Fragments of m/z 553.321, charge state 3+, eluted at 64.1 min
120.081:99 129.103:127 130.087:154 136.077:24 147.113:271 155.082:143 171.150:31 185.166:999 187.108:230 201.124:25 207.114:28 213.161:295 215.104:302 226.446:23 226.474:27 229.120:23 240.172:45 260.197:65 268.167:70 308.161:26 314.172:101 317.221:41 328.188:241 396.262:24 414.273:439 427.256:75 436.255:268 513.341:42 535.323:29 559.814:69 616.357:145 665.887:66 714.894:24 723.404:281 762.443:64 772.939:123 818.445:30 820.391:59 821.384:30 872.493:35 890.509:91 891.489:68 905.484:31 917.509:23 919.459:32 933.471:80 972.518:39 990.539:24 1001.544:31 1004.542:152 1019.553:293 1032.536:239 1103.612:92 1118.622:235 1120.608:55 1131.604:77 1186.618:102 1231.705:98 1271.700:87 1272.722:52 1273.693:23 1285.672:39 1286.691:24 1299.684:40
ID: unknown
Precursor neutral mass: 1656.941 Da

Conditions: Protease for the digest: trypsin. The spectra were recorded with HCD fragmentation.